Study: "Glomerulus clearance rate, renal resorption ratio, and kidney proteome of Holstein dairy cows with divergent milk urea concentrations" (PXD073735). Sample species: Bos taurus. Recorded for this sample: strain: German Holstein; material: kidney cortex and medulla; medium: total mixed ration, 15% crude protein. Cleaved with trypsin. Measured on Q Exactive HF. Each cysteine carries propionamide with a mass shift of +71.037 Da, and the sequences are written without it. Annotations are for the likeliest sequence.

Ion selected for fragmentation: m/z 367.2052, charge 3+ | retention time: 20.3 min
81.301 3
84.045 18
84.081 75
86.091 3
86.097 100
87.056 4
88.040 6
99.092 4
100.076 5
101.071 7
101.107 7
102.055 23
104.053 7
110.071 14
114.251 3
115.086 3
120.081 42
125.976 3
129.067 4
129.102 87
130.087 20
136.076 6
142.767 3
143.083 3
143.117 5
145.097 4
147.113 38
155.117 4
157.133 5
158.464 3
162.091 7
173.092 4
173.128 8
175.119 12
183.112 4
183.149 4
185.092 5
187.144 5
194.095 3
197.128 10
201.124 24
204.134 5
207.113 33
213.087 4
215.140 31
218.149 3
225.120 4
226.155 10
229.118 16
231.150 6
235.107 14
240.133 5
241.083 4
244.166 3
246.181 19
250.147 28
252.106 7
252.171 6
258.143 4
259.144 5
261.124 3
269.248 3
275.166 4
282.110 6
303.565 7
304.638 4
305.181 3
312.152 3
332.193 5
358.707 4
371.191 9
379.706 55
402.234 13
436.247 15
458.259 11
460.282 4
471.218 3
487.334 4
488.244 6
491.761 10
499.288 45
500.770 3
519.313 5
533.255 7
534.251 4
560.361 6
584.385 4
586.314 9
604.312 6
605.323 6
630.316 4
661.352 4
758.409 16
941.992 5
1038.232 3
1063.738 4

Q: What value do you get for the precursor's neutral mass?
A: (m/z − 1.00728) × 3 = 1098.594 Da.

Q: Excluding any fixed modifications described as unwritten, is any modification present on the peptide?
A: Modifications to report: none.

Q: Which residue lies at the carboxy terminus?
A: Lysine (K)

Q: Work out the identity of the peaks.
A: 147.113 (y1); 533.255 (y4); 661.352 (y5); 758.409 (y6); 379.706 (y6++); 436.247 (y7++); 500.770 (y8++); 229.118 (b2); 129.102 (y1-H2O); 130.087 (y1-NH3); 258.143 (y2-NH3); 194.095 (y3-NH3++); 371.191 (y6-NH3++); 491.761 (y8-H2O++); 201.124 (a2); 84.045 (immonium E-H2O); 84.081 (immonium K-NH3); 86.097 (immonium L/I); 101.071 (immonium Q); 101.107 (immonium K); 102.055 (immonium E)

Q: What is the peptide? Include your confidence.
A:
1. VELPKEEQK [high]

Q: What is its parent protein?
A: Heat shock 70 kDa protein 4 (HSPA4, E1BBY7), residues 790 to 798.

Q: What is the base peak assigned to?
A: For m/z 86.097, the assignment is immonium L/I: the immonium ion of leucine or isoleucine.

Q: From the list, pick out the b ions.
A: b2.